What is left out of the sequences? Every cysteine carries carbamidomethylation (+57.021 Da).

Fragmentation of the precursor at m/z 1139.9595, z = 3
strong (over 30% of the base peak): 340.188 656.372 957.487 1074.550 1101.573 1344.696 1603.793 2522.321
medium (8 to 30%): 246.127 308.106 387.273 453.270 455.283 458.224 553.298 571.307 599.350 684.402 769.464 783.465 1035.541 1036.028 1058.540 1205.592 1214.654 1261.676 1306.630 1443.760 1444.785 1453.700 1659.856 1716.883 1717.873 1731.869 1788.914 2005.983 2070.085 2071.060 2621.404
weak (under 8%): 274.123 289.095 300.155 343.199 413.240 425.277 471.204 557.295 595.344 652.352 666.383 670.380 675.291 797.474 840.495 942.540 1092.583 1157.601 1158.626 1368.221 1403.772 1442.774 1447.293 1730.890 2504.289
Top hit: ILLDASALVPEILPEIASTNTVVTPHAGEYKR
Match confidence: 90%
Other contenders: none in contention
Mods: none | Theoretical neutral mass: 3416.8555 Da | Precursor error: +0.3 ppm | Explained intensity: 39% | Bonds covered: 11 of 31 | Taxon: Nitrososphaera viennensis | Neutral mass: 3416.857 Da
Marked peaks: 2522.321 = y23; 340.188 = internal PEI; 957.487 = y8; 1261.676 = y23++; 2070.085 = y19; 684.402 = b7; 2621.404 = y24; 1058.540 = y9; 1035.541 = y19++; 453.270 = internal PEIL; 1659.856 = y15; 455.283 = b4; 1730.890 = y16; 666.383 = b7-H2O; 413.240 = internal LLDA; 797.474 = b8; 343.199 = internal ASAL; 1157.601 = y10; 300.155 = internal LDA; 652.352 = y5; 2504.289 = y23-H2O; 595.344 = b6-H2O; 1403.772 = b28-NH3++

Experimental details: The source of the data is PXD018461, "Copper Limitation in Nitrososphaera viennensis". Taxon: Nitrososphaera viennensis EN76. Digest: trypsin. Spectra from Q Exactive Plus. Where isotope peaks gave a fragment's charge, it was converted to its singly charged m/z.